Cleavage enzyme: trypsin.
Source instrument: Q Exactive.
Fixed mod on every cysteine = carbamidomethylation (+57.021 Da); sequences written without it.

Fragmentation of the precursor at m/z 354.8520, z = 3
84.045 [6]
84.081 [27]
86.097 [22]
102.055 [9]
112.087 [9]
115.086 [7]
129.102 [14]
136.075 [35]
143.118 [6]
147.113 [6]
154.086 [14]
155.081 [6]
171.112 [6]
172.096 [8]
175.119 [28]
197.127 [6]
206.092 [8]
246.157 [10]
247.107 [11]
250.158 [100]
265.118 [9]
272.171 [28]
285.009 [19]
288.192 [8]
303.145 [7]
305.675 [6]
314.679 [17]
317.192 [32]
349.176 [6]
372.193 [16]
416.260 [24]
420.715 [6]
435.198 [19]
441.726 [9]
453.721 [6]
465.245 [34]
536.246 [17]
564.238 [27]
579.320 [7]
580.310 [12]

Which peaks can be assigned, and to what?
175.119 y1; 272.171 y2; 250.158 y4(2+); 314.679 y5(2+); 372.193 y6(2+); 435.198 b3; 564.238 b4; 305.675 y5-H2O(2+); 441.726 y7-NH3(2+); 303.145 b2-NH3; 536.246 a4; 349.176 precursor-NH3(3+); 84.045 imm(E-H2O); 102.055 imm(E); 112.087 imm(R-NH3); 136.075 imm(Y)

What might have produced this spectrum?
  YRDEARPR, probability 0.99

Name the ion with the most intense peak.
The peak at m/z 250.158 is assigned to y4(2+), which represents the last 4 residues (ARPR), charge 2+.

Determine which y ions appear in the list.
y1, y2, y4, y5 and y6.